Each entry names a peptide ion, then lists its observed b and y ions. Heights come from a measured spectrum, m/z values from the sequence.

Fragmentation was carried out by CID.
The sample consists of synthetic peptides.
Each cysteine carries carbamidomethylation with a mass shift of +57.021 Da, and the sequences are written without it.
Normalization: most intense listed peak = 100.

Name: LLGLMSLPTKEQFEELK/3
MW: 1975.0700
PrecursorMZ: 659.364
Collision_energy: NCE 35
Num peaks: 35
195.123 1 y3^2+
227.175 5 b2
260.197 1 y2
284.197 3 b3
333.179 1 y5^2+
389.239 1 y3
397.208 2 y6^2+
397.281 2 b4
518.282 2 y4
528.321 6 b5
576.301 2 y9^2+
592.341 2 b11^2+
615.353 6 b6
624.827 13 y10^2+
665.350 1 y5
681.369 3 y11^2+
724.885 9 y12^2+
728.438 4 b7
790.405 25 y13^2+
793.409 1 y6
794.426 1 b14^2+
825.490 2 b8
846.948 5 y14^2+
858.948 6 b15^2+
875.458 100 y15^2+
915.490 5 b16^2+
922.452 3 y7
926.538 1 b9
932.000 8 y16^2+
1050.547 1 y8
1054.633 1 b10
1151.594 1 y9
1183.676 1 b11
1248.647 1 y10
1311.734 1 b12

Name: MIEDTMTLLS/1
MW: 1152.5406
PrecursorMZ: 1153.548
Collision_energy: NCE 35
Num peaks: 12
374.174 1 b3
489.201 1 b4
564.306 1 y5
590.249 3 b5
665.354 1 y6
721.290 5 b6
780.381 1 y7
822.337 9 b7
909.423 1 y8
935.421 81 b8
1022.507 1 y9
1048.505 100 b9

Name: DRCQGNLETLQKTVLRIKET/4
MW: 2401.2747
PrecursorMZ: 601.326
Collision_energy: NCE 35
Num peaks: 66
189.105 1 y3^2+
216.134 1 y5^3+
249.108 1 y2
272.135 3 b2
286.852 1 y7^3+
309.127 1 b5^2+
363.233 1 y9^3+
366.148 6 b6^2+
377.203 2 y3
380.240 1 y6^2+
405.919 5 y10^3+
422.690 11 b7^2+
429.774 2 y7^2+
432.166 3 b3
443.614 4 y11^3+
477.296 36 y12^3+
480.298 9 y8^2+
481.905 2 b12^3+
487.211 5 b8^2+
490.287 3 y4
515.588 3 b13^3+
520.310 11 y13^3+
537.735 3 b9^2+
544.345 12 y9^2+
548.611 1 b14^3+
558.005 23 y14^3+
560.225 11 b4
586.305 30 b15^3+
594.277 1 b10^2+
596.019 1 y15^3+
608.375 6 y10^2+
615.026 2 y16^3+
617.246 8 b5
638.339 4 b16^3+
646.388 9 y5
657.713 1 y17^3+
658.307 2 b11^2+
664.917 23 y11^2+
676.034 3 b17^3+
715.440 100 y12^2+
718.732 33 b18^3+
722.354 3 b12^2+
731.289 29 b6
759.472 8 y6
761.746 33 b19^3+
772.878 4 b13^2+
779.962 67 y13^2+
822.412 2 b14^2+
836.504 26 y14^2+
844.373 12 b7
858.541 5 y7
878.954 1 b15^2+
893.525 5 y15^2+
922.036 4 y16^2+
959.588 7 y8
973.416 11 b8
1013.547 1 b17^2+
1074.463 2 b9
1077.594 1 b18^2+
1087.683 2 y9
1187.547 1 b10
1215.742 1 y10
1315.606 1 b11
1328.826 1 y11
1429.874 1 y12
1443.701 1 b12

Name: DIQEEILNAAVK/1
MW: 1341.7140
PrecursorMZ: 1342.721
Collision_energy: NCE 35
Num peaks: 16
388.255 1 y4
486.219 5 b4
502.298 11 y5
615.262 40 b5
615.382 40 y6
728.346 44 b6
728.466 44 y7
841.430 21 b7
857.509 12 y8
955.473 10 b8
986.552 7 y9
1026.510 100 b9
1097.547 42 b10
1114.610 5 y10
1196.616 14 b11
1227.694 30 y11

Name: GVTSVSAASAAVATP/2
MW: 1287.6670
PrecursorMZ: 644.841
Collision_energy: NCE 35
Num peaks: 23
217.118 14 y2
258.145 3 b3
288.155 7 y3
345.177 2 b4
387.224 7 y4
444.245 35 b5
458.261 15 y5
529.298 22 y6
531.277 18 b6
602.314 23 b7
616.330 63 y7
673.352 34 b8
687.367 17 y8
758.404 10 y9
760.384 22 b9
831.421 10 b10
845.436 51 y10
902.458 25 b11
944.505 3 y11
1001.526 25 b12
1031.537 1 y12
1072.563 43 b13
1173.611 100 b14

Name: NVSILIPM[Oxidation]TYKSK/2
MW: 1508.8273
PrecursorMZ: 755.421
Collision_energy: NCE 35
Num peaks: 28
214.119 1 b2
234.145 1 y2
301.151 2 b3
362.240 1 y3
414.235 3 b4
435.723 1 y7^2+
492.265 4 y8^2+
525.303 2 y4
527.319 14 b5
548.807 2 y9^2+
605.349 7 y10^2+
626.351 3 y5
640.403 13 b6
648.865 28 y11^2+
682.368 2 b12^2+
698.399 4 y12^2+
737.456 14 b7
773.386 1 y6
870.439 100 y7
884.491 1 b8
983.523 32 y8
985.539 1 b9
1096.607 29 y9
1148.602 1 b10
1209.691 5 y10
1276.697 2 b11
1296.723 12 y11
1363.729 1 b12

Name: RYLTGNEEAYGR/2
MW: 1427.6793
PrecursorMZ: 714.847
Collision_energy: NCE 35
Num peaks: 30
232.140 3 y2
320.172 4 b2
353.188 1 b6^2+
395.204 7 y3
417.709 2 b7^2+
419.688 1 y7^2+
433.256 7 b3
448.199 1 y8^2+
466.241 86 y4
482.230 2 b8^2+
498.723 1 y9^2+
517.749 3 b9^2+
534.303 7 b4
555.265 1 y10^2+
591.325 6 b5
595.283 54 y5
599.280 2 b10^2+
627.791 1 b11^2+
636.796 1 y11^2+
724.326 6 y6
834.410 61 b7
838.369 6 y7
895.390 24 y8
963.453 100 b8
996.438 27 y9
1034.490 55 b9
1109.522 35 y10
1197.553 25 b10
1254.575 31 b11
1272.585 65 y11

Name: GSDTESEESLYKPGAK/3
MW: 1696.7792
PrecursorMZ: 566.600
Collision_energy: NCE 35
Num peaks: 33
186.616 1 y4^2+
218.150 1 y2
250.663 1 y5^2+
260.088 4 b3
275.171 1 y3
332.195 3 y6^2+
361.135 14 b4
372.224 5 y4
388.737 1 y7^2+
432.253 16 y8^2+
490.178 12 b5
496.774 9 y9^2+
500.319 5 y5
577.210 1 b6
604.812 76 y11^2+
663.382 9 y6
669.333 100 y12^2+
706.253 1 b7
712.315 1 b13^2+
740.826 1 b14^2+
776.344 3 b15^2+
776.466 3 y7
820.886 1 y15^2+
835.295 1 b8
863.499 2 y8
922.327 1 b9
992.541 1 y9
1035.411 1 b10
1121.584 1 y10
1198.475 1 b11
1208.616 1 y11
1326.570 1 b12
1337.658 1 y12

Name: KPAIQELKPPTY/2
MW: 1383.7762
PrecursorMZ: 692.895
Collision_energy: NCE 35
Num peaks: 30
226.155 2 b2
283.129 3 y2
297.192 1 b3
334.192 1 b6^2+
359.710 1 y6^2+
380.182 9 y3
410.276 8 b4
424.232 1 y7^2+
477.234 100 y4
488.261 1 y8^2+
503.308 3 b9^2+
538.335 5 b5
544.803 2 y9^2+
551.835 4 b10^2+
580.322 2 y10^2+
602.358 22 b11^2+
605.329 10 y5
628.848 20 y11^2+
667.377 10 b6
718.413 8 y6
780.461 26 b7
847.456 7 y7
908.556 72 b8
975.515 10 y8
1005.609 5 b9
1088.599 7 y9
1102.662 1 b10
1159.636 7 y10
1203.710 1 b11
1256.688 5 y11

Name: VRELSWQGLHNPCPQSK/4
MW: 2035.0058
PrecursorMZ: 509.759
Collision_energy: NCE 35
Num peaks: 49
147.113 1 y1
193.113 1 b3^2+
230.132 2 y4^2+
234.145 1 y2
256.177 2 b2
293.171 2 b5^2+
310.147 1 y5^2+
323.152 1 y8^3+
358.673 9 y6^2+
360.847 2 y9^3+
362.203 1 y3
379.854 2 y10^3+
385.219 4 b3
386.211 18 b6^2+
415.695 1 y7^2+
422.540 14 y11^3+
450.240 34 b7^2+
459.256 19 y4
473.249 13 b12^3+
478.751 31 b8^2+
484.566 23 y12^3+
498.303 18 b4
513.577 1 y13^3+
526.593 2 b13^3+
535.293 1 b9^2+
540.766 8 y9^2+
551.272 2 y14^3+
569.277 100 y10^2+
585.336 14 b5
594.286 5 y15^3+
601.630 4 b15^3+
619.287 5 y5
630.641 4 b16^3+
633.306 29 y11^2+
646.320 4 y16^3+
660.844 11 b11^2+
709.370 2 b12^2+
716.340 4 y6
726.346 5 y12^2+
769.862 2 y13^2+
771.415 6 b6
789.386 2 b13^2+
826.404 1 y14^2+
830.383 1 y7
837.912 1 b14^2+
899.473 1 b7
901.941 1 b15^2+
945.457 1 b16^2+
967.441 1 y8

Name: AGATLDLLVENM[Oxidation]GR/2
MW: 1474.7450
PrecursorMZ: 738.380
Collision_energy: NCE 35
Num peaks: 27
232.140 4 y2
301.151 2 b4
379.176 6 y3
414.235 5 b5
417.711 1 y7^2+
474.253 1 y8^2+
493.219 53 y4
529.262 9 b6
588.308 2 y10^2+
622.261 97 y5
638.832 6 y11^2+
642.346 19 b7
674.350 3 y12^2+
721.330 100 y6
755.430 27 b8
834.414 60 y7
854.498 41 b9
947.498 25 y8
983.541 25 b10
1062.525 37 y9
1097.584 5 b11
1175.609 9 y10
1244.619 7 b12
1276.657 1 y11
1301.641 2 b13
1347.694 1 y12
1404.715 1 y13

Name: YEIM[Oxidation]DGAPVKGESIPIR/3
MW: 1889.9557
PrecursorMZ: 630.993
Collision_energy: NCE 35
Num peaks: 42
193.132 1 y3^2+
288.203 1 y2
293.113 20 b2
293.190 20 y5^2+
385.256 7 y3
386.222 2 y7^2+
406.197 4 b3
450.269 9 y8^2+
498.340 2 y4
499.803 1 y9^2+
548.330 28 y10^2+
553.233 4 b4
560.771 1 b10^2+
583.848 3 y11^2+
585.372 7 y5
589.282 1 b11^2+
612.359 22 y12^2+
653.803 1 b12^2+
668.260 4 b5
669.872 22 y13^2+
697.319 2 b13^2+
714.414 2 y6
725.281 1 b6
743.390 39 y14^2+
753.861 1 b14^2+
771.436 11 y7
796.318 7 b7
799.932 100 y15^2+
802.387 1 b15^2+
864.453 12 y16^2+
893.371 1 b8
899.531 1 y8
992.439 4 b9
998.599 1 y9
1095.652 1 y10
1120.534 1 b10
1166.689 1 y11
1177.556 1 b11
1223.711 1 y12
1338.738 1 y13
1393.630 1 b13
1506.714 1 b14